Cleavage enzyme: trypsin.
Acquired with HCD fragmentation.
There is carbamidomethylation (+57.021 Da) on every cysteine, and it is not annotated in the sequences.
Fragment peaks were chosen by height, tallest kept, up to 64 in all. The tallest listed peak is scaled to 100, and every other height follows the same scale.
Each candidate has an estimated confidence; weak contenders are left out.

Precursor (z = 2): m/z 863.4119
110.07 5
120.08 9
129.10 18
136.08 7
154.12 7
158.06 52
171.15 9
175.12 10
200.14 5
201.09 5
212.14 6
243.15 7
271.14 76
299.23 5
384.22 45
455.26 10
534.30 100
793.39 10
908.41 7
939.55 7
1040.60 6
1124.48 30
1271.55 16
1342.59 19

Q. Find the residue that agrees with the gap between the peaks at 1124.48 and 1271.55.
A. Delta = 147.07; match: phenylalanine (F) (residue mass 147.07).

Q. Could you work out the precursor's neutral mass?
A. Multiplying (m/z − 1.00728) by 2 gives a neutral mass of 1724.809 Da.

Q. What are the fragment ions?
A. 175.12 is y1, 534.30 is y4, 793.39 is y7, 908.41 is y8, 1124.48 is y10, 1271.55 is y11, 1342.59 is y12, 158.06 is b1, 271.14 is b2, 384.22 is b3, 455.26 is b4, 243.15 is a2, 120.08 is immonium F, 136.08 is immonium Y

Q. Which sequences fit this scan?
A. [+43.0058]-NLIAFSEDGSDPYVR
How sure: 0.90
Other contenders: nothing close

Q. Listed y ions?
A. y1, y4, y7, y8, y10, y11 and y12.

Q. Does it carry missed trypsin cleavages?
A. The peptide contains none.

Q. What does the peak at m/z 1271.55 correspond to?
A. m/z 1271.55 is labelled y11, which refers to the last 11 residues (FSEDGSDPYVR), charge 1+.